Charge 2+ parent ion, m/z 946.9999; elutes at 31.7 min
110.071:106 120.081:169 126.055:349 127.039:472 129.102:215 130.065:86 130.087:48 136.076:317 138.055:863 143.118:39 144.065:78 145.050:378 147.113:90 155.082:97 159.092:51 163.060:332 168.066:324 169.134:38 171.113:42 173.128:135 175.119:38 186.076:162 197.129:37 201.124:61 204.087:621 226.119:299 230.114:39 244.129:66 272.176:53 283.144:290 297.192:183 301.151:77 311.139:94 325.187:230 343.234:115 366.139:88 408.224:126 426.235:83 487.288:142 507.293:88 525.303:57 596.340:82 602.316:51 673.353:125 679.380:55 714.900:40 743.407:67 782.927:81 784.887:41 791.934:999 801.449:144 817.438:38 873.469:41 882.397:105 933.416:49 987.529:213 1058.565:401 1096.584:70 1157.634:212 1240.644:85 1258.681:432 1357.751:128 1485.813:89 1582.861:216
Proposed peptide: FYPGAVTVAWKADGSPVK, 0.99
Mods: none
Monoisotopic mass: 1891.9832 Da
Matched intensity: 54%
Bonds covered: 15 of 17
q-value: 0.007
Measured neutral mass: 1891.985 Da
Order not fixed by the main ion series: G14-S15, P16-V17
Labelled peaks:
110.071 106 ?
120.081 169 immonium F
126.055 349 ?
127.039 472 ?
129.102 215 y1-H2O
130.065 86 ?
130.087 48 y1-NH3
136.076 317 immonium Y
138.055 863 ?
143.118 39 internal AV-CO
144.065 78 ?
145.050 378 ?
147.113 90 y1
155.082 97 internal PG
159.092 51 immonium W
163.060 332 ?
168.066 324 ?
169.134 38 internal PV-CO
171.113 42 internal AV
173.128 135 internal VT-CO
175.119 38 ?
186.076 162 ?
197.129 37 internal PV
201.124 61 internal VT
204.087 621 ?
226.119 299 internal PGA
230.114 39 ?
244.129 66 ?
272.176 53 ?
283.144 290 a2
297.192 183 ?
301.151 77 ?
311.139 94 b2
325.187 230 internal PGAV
343.234 115 y3
366.139 88 ?
408.224 126 ?
426.235 83 internal PGAVT
487.288 142 y5
507.293 88 ?
525.303 57 internal PGAVTV
596.340 82 ?
602.316 51 y6
673.353 125 y7
679.380 55 y13^2
714.900 40 y14^2
743.407 67 y15^2
782.927 81 y16-H2O^2
784.887 41 ?
791.934 999 y16^2
801.449 144 y8
817.438 38 ?
873.469 41 y17^2
882.397 105 ?
933.416 49 ?
987.529 213 y9
1058.565 401 y10
1096.584 70 ?
1157.634 212 y11
1240.644 85 ?
1258.681 432 y12
1357.751 128 y13
1485.813 89 y15
1582.861 216 y16

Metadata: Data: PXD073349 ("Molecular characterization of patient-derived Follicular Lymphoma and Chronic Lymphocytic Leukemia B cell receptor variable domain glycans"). The sample was obtained from Homo sapiens. Gel bands reduced (DTT), alkylated (iodoacetamide), in-gel trypsin digestion, optionally followed by endo Glu-C; C18 nanoHPLC (50 cm) coupled to Orbitrap Exploris 480, DDA Top20 HCD with HexNAc oxonium (204.087) triggered stepped-energy MS2. Sample conditions: material: B cell receptor immunoglobulin (gel band); isotype: IgM. The digestion used trypsin. Tandem mass spectra were obtained on Orbitrap Exploris 480.